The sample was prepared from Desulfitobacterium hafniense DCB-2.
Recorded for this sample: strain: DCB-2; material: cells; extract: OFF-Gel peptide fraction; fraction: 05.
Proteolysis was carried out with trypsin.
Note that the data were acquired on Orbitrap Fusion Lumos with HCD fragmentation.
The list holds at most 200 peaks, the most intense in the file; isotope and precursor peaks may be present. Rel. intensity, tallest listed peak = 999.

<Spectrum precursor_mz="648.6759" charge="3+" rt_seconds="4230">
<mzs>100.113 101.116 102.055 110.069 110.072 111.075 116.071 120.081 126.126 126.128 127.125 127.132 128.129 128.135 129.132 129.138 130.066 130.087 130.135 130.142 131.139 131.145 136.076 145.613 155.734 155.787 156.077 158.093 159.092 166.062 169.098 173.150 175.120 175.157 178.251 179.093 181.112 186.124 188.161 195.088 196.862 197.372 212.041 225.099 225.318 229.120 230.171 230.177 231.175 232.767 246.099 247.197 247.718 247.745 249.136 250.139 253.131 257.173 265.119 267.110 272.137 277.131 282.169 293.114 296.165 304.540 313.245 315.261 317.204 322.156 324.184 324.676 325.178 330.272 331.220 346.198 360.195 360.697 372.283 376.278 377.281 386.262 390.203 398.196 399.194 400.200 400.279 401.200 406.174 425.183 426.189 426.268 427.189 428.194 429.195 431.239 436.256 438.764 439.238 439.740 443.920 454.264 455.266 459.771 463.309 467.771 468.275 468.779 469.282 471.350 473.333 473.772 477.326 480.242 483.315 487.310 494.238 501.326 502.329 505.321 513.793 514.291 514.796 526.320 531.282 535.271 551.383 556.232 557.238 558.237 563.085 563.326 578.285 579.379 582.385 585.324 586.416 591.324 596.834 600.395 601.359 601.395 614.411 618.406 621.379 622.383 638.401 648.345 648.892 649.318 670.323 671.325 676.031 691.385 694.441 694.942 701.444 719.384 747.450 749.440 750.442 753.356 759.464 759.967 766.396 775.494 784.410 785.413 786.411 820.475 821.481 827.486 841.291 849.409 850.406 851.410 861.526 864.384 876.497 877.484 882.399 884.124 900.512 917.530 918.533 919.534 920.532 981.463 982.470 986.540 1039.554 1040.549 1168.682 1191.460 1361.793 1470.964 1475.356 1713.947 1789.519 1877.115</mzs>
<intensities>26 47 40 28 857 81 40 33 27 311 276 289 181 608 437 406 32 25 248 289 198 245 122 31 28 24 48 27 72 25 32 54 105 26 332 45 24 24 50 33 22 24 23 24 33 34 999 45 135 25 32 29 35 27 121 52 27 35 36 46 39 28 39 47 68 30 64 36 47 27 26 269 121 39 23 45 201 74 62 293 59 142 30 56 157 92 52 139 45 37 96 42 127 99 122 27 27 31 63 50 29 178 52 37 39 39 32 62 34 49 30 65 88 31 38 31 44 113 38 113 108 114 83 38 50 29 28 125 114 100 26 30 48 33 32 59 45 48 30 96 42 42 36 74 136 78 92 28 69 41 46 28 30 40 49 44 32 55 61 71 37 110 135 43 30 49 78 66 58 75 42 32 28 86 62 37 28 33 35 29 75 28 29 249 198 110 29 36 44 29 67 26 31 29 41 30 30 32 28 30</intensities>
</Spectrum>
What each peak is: 376.278 [y_1], 505.321 [y_2], 618.406 [y_3], 747.450 [y_4], 876.497 [y_5], 1039.554 [y_6], 317.204 [b_1], 454.264 [b_2], 591.324 [b_3], 296.165 [b_3++], 324.676 [b_4++], 719.384 [b_5], 360.195 [b_5++], 487.310 [y_2-H2O], 600.395 [y_3-H2O], 436.256 [b_2-H2O], 426.268 [a_2], 563.326 [a_3], 691.385 [a_5], 102.055 [immonium E], 110.072 [immonium H], 136.076 [immonium Y], 159.092 [immonium W], 230.171 [whole tag], 126.126 [reporter ion], 126.128 [reporter ion], 127.125 [reporter ion], 127.132 [reporter ion], 128.129 [reporter ion], 128.135 [reporter ion], 129.132 [reporter ion], 129.138 [reporter ion], 130.135 [reporter ion], 130.142 [reporter ion], 131.139 [reporter ion], 131.145 [reporter ion], 111.075 [immonium H M+1], 231.175 [whole tag M+1], 325.178 [b_4++ M+1], 360.697 [b_5++ M+1], 377.281 [y_1 M+1], 455.266 [b_2 M+1], 601.395 [y_3-H2O M+1], 1040.549 [y_6 M+1]
Assignment: (tmt)-SHHGAWYEEIEK(tmt) [confident]
Modified residues: a TMT 6/10/11-plex tag on the N-terminus and a TMT 6/10/11-plex tag on K12
Chemical formula: C83[13C]8H132N20[15N]2O25
Monoisotopic mass: 1942.9943 Da
Mass error: +5.9 ppm
Protein: Formate dehydrogenase, gamma subunit (Dhaf_4269, B8FUK4)
Neutral mass: 1943.006 Da